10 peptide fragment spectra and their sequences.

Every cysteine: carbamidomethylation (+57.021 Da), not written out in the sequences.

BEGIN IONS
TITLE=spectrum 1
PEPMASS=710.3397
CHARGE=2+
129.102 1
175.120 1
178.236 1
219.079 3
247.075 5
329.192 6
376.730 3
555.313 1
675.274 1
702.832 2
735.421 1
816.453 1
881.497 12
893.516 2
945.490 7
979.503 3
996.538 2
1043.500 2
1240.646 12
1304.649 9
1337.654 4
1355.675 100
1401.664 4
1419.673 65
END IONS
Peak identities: {"175.12": "y_1", "329.19": "y_3", "816.45": "y_7", "945.49": "y_8", "1304.65": "y_11", "247.08": "b_2", "675.27": "b_6", "881.50": "y_8-CH4SO", "1043.50": "y_9-NH3", "1240.65": "y_11-CH4SO", "219.08": "a_2", "1419.67": "p"}
Proposed peptide: DMIDEALM[Oxidation]RPGR (good, 90%)
Molecular formula: C57H98N18O20S2
Bond coverage: 7 of 11
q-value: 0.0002

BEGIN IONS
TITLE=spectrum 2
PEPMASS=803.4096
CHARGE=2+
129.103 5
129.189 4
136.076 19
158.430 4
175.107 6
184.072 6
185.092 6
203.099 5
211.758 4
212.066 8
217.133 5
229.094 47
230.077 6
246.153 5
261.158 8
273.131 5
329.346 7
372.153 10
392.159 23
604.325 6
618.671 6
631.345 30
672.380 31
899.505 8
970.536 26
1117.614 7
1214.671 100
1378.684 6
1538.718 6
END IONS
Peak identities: {"246.15": "y_2", "672.38": "y_6", "899.51": "y_8", "970.54": "y_9", "1117.61": "y_10", "1214.67": "y_11", "229.09": "b_2", "392.16": "b_3", "212.07": "b_2-NH3", "136.08": "imm. Y"}
Proposed peptide: NNYPFANIGQLQAR (firm, 99%)
Molecular formula: C71H108N22O21
Bond coverage: 7 of 13
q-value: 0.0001
Source protein: Serine protease inhibitor 77Ba-like (LOC113499377, A0A7E5W4U2)

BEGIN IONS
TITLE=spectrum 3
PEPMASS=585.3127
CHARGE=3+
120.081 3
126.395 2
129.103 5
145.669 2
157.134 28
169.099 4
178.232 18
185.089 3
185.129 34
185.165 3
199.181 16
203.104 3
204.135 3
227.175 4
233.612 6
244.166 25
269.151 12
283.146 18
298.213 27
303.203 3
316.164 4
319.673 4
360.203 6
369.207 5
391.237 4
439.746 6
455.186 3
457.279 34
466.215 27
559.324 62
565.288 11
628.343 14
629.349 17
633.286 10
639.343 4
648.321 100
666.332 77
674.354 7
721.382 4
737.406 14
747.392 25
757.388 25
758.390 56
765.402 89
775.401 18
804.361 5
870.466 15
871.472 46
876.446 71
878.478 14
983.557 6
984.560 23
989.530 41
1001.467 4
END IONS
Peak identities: {"244.17": "y_2", "391.24": "y_3", "559.32": "y_5", "674.35": "y_6", "775.40": "y_7", "876.45": "y_8", "989.53": "y_9", "466.22": "b_4", "233.61": "b_4 2+", "565.29": "b_5", "283.15": "b_5 2+", "666.33": "b_6", "765.40": "b_7", "878.48": "b_8", "439.75": "b_8 2+", "129.10": "y_1-H2O", "757.39": "y_7-H2O", "648.32": "b_6-H2O", "747.39": "b_7-H2O", "737.41": "a_7", "169.10": "internal-PA", "203.10": "internal-TT", "316.16": "internal-PAF", "120.08": "imm. F"}
Proposed peptide: RGHDVTVITTDPAFPK (firm, 99%)
Molecular formula: C78H124N22O24
Bond coverage: 10 of 15
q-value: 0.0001

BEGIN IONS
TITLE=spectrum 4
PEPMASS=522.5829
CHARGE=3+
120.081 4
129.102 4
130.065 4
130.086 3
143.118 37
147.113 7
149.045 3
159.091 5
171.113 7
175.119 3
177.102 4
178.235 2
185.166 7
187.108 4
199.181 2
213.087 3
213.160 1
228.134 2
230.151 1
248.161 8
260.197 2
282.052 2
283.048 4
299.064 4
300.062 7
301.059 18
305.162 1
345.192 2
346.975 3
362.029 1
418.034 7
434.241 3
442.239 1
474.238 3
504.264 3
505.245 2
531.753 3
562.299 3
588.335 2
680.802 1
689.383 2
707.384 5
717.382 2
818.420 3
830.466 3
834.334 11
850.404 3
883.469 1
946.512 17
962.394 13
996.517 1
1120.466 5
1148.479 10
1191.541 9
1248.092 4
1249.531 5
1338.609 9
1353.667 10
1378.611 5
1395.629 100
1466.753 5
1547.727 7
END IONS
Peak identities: {"147.11": "y_1", "248.16": "y_2", "434.24": "y_3", "562.30": "y_4", "474.24": "y_7 2+", "531.75": "y_8 2+", "1191.54": "y_9", "1338.61": "y_10", "1395.63": "y_11", "171.11": "b_2", "228.13": "b_3", "129.10": "y_1-H2O", "130.09": "y_1-NH3", "230.15": "y_2-H2O", "1378.61": "y_11-NH3", "143.12": "a_2", "120.08": "imm. F", "159.09": "imm. W"}
Proposed peptide: GLGFEDRNDQWTK (firm, 99%)
Molecular formula: C68H100N20O23
Bond coverage: 9 of 12
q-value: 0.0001

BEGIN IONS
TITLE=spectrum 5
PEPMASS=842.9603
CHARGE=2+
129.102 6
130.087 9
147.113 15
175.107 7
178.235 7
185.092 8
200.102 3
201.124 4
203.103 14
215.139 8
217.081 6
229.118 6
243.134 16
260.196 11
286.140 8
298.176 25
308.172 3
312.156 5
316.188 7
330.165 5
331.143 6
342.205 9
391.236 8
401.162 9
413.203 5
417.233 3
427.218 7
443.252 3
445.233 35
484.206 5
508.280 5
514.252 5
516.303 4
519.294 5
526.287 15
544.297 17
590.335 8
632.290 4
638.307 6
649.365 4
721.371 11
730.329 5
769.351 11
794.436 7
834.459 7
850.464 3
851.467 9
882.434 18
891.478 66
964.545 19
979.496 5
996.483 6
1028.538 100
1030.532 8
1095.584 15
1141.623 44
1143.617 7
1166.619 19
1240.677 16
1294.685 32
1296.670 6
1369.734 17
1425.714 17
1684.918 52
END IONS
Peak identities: {"147.11": "y_1", "260.20": "y_2", "391.24": "y_3", "519.29": "y_4", "590.34": "y_5", "721.37": "y_6", "834.46": "y_7", "891.48": "y_8", "1028.54": "y_9", "1141.62": "y_10", "1240.68": "y_11", "1369.73": "y_12", "203.10": "b_2", "316.19": "b_3", "445.23": "b_4", "544.30": "b_5", "794.44": "b_7", "851.47": "b_8", "964.55": "b_9", "1095.58": "b_10", "1166.62": "b_11", "1294.69": "b_12", "1425.71": "b_13", "129.10": "y_1-H2O", "130.09": "y_1-NH3", "185.09": "b_2-H2O", "298.18": "b_3-H2O", "427.22": "b_4-H2O", "526.29": "b_5-H2O", "417.23": "b_8-H2O 2+", "175.11": "a_2", "516.30": "a_5", "1684.92": "p", "200.10": "internal-AQ", "201.12": "internal-EV-CO", "215.14": "internal-TI", "229.12": "internal-EV", "243.13": "internal-IE", "308.17": "internal-IHG", "331.14": "internal-MAQ", "342.21": "internal-IEV", "443.25": "internal-TIEV"}
Proposed peptide: TTIEVIHGLMAQMIK (firm, 99%)
Molecular formula: C74H129N19O21S2
Bond coverage: 13 of 14
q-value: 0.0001

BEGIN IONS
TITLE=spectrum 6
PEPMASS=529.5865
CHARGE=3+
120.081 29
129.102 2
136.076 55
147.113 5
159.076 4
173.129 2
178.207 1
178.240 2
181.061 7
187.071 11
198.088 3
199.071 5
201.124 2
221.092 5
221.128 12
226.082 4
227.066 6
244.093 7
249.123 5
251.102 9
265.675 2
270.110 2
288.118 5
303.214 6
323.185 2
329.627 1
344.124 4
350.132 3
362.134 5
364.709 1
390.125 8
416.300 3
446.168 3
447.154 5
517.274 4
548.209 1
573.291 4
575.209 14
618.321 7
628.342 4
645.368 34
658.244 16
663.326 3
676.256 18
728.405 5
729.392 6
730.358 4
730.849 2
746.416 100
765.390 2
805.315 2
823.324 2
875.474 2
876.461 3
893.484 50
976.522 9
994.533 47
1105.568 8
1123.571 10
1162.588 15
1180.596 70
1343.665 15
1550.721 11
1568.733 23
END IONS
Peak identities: {"147.11": "y_1", "303.21": "y_2", "416.30": "y_3", "265.68": "y_4 2+", "645.37": "y_5", "323.19": "y_5 2+", "746.42": "y_6", "893.48": "y_7", "994.53": "y_8", "1123.57": "y_9", "1180.60": "y_10", "1343.67": "y_11", "244.09": "b_2", "129.10": "y_1-H2O", "628.34": "y_5-NH3", "728.41": "y_6-H2O", "729.39": "y_6-NH3", "364.71": "y_6-H2O 2+", "875.47": "y_7-H2O", "876.46": "y_7-NH3", "976.52": "y_8-H2O", "1105.57": "y_9-H2O", "1162.59": "y_10-H2O", "663.33": "y_11-H2O 2+", "226.08": "b_2-H2O", "227.07": "b_2-NH3", "390.13": "b_3-NH3", "446.17": "b_4-H2O", "447.15": "b_4-NH3", "575.21": "b_5-H2O", "676.26": "b_6-H2O", "823.32": "b_7-H2O", "159.08": "internal-GE-CO", "187.07": "internal-GE", "221.09": "internal-YG", "221.13": "internal-TF-CO", "249.12": "internal-TF", "270.11": "internal-GET-H2O", "288.12": "internal-GET", "350.13": "internal-YGE", "120.08": "imm. F", "136.08": "imm. Y"}
Proposed peptide: QDYGETFTDNIRK (firm, 99%)
Molecular formula: C68H103N19O25
Bond coverage: 11 of 12
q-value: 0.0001
Source protein: Protein misato (LOC113502532, A0A7E5WIH3)

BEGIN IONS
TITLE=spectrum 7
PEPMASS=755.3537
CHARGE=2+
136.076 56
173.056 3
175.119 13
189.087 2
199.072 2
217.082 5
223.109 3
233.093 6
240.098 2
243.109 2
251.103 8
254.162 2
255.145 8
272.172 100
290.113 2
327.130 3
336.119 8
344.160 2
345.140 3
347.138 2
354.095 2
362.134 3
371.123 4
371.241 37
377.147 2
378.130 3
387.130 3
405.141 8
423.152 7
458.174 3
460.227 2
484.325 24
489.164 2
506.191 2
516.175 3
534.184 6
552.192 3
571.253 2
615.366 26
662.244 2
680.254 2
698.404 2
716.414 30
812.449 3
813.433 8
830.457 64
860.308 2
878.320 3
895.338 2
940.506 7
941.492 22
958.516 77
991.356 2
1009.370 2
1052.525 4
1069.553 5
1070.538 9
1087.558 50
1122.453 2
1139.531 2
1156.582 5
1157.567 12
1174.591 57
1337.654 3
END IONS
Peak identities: {"175.12": "y_1", "272.17": "y_2", "371.24": "y_3", "484.33": "y_4", "615.37": "y_5", "716.41": "y_6", "830.46": "y_7", "958.52": "y_8", "1087.56": "y_9", "1174.59": "y_10", "1337.65": "y_11", "173.06": "b_2", "336.12": "b_3", "423.15": "b_4", "552.19": "b_5", "680.25": "b_6", "895.34": "b_8", "254.16": "y_2-H2O", "255.15": "y_2-NH3", "698.40": "y_6-H2O", "812.45": "y_7-H2O", "813.43": "y_7-NH3", "940.51": "y_8-H2O", "941.49": "y_8-NH3", "1069.55": "y_9-H2O", "1070.54": "y_9-NH3", "1156.58": "y_10-H2O", "1157.57": "y_10-NH3", "405.14": "b_4-H2O", "534.18": "b_5-H2O", "662.24": "b_6-H2O", "878.32": "b_8-NH3", "1122.45": "b_10-NH3", "189.09": "internal-SE-CO", "199.07": "internal-SE-H2O", "217.08": "internal-SE", "223.11": "internal-YS-CO", "233.09": "internal-YS-H2O", "243.11": "internal-QN", "251.10": "internal-YS", "327.13": "internal-SEQ-H2O", "345.14": "internal-SEQ", "347.14": "internal-NTM", "136.08": "imm. Y"}
Proposed peptide: GDYSEQNTMLVPR (firm, 99%)
Molecular formula: C63H100N18O23S
Bond coverage: 11 of 12
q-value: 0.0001
Source protein: Protein PBDC1 (LOC113505832, A0A7E5WVB2)

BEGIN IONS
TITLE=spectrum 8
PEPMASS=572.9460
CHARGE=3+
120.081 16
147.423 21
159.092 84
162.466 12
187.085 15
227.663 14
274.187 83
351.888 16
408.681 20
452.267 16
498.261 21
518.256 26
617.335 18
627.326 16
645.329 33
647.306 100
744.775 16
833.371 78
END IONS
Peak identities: {"274.19": "y_2", "518.26": "y_4", "647.31": "y_5", "833.37": "y_6", "645.33": "b_6", "408.68": "y_6-NH3 2+", "627.33": "b_6-H2O", "120.08": "imm. F", "159.09": "imm. W"}
Proposed peptide: FPESALPAAWEEDVR (good, 90%)
Molecular formula: C78H113N19O25
Bond coverage: 5 of 14
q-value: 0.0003

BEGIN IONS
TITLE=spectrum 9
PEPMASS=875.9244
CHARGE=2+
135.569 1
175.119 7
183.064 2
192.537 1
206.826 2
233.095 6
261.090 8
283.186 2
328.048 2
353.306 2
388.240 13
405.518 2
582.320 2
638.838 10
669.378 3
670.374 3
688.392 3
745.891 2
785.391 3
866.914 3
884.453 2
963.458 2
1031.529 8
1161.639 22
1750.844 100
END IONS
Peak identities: {"175.12": "y_1", "388.24": "y_3", "1161.64": "y_10", "638.84": "y_11 2+", "745.89": "y_13 2+", "261.09": "b_2", "669.38": "y_6-H2O", "670.37": "y_6-NH3", "785.39": "y_7-NH3", "884.45": "y_8-NH3", "1031.53": "y_9-NH3", "233.10": "a_2", "866.91": "p-H2O 2+", "1750.84": "p"}
Proposed peptide: MEVDDLFVDLADGRR (good, 90%)
Molecular formula: C74H119N21O26S
Bond coverage: 5 of 14
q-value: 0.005

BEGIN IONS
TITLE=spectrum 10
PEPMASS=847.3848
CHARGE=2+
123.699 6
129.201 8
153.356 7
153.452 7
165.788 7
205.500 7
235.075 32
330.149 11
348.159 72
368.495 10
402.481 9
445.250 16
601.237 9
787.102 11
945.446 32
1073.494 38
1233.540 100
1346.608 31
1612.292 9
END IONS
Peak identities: {"445.25": "y_5", "945.45": "y_10", "1073.49": "y_11", "1233.54": "y_12", "1346.61": "y_13", "235.08": "b_2", "348.16": "b_3", "330.15": "b_3-H2O"}
Proposed peptide: M[Oxidation]SLICQANEADAAAGR (good, 90%)
Molecular formula: C66H112N22O26S2
Bond coverage: 6 of 15
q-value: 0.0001

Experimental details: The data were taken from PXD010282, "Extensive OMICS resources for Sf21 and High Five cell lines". Species in the dataset: Spodoptera frugiperda and Trichoplusia ni. Proteolytic enzyme: trypsin. Where isotope peaks gave a fragment's charge, it was converted to its singly charged m/z.